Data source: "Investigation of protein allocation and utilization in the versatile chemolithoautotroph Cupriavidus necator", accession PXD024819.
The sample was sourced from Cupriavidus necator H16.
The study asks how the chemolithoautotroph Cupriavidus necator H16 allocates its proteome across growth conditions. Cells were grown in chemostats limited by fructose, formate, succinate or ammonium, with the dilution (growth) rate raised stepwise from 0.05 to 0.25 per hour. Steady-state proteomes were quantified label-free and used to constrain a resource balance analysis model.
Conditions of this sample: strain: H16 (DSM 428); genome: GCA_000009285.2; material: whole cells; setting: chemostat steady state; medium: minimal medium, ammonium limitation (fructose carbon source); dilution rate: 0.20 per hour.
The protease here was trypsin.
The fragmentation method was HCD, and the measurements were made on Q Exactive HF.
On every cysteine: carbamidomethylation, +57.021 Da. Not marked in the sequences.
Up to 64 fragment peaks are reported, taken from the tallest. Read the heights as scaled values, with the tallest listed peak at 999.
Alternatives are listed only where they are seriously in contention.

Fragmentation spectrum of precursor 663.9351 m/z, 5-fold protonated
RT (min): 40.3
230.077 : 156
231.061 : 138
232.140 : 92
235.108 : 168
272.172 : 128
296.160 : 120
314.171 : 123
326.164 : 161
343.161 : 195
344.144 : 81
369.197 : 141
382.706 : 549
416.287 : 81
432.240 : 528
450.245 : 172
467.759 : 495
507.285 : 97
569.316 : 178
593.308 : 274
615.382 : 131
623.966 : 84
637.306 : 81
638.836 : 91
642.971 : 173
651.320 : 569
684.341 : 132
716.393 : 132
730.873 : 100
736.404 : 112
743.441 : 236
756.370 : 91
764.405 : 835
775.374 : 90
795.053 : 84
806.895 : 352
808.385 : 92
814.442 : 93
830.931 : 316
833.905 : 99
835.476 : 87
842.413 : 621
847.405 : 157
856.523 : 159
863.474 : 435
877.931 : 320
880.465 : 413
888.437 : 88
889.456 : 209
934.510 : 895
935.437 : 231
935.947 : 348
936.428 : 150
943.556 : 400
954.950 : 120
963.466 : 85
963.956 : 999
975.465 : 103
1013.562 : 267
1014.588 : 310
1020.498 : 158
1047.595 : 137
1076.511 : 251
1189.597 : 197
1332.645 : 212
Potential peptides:
  RHDIEIVAINDLGN(deam)AATNAHLTQYDTVHGR - weak, 50%
  RHDLEIVAINDLGN(deam)AATNAHLTQYDTVHGR - weak, 50%
The I/L forms fit the peaks equally well.
Measured neutral mass: 3314.639 Da
Matched peaks under the best match: y2 = 232.140 | y3 = 369.197 | y5 = 569.316 | y6 = 684.341 | y7 = 847.405 | y8 = 975.465 | y9 = 1076.511 | y10 = 1189.597 | y13^2+ = 756.370 | y14^2+ = 806.895 | y15^2+ = 842.413 | y16^2+ = 877.931 | y17^2+ = 935.437 | y17^3+ = 623.966 | y18^2+ = 963.956 | y18^3+ = 642.971 | y19^2+ = 1020.498 | b5 = 651.320 | b5^2+ = 326.164 | b6 = 764.405 | b6^2+ = 382.706 | b7 = 863.474 | b7^2+ = 432.240 | b8 = 934.510 | b8^2+ = 467.759 | b9 = 1047.595 | b11^2+ = 638.836 | y15-NH3^2+ = 833.905 | y18-H2O^2+ = 954.950 | a6 = 736.404 | a7 = 835.476 | ND internal = 230.077 | IND internal = 343.161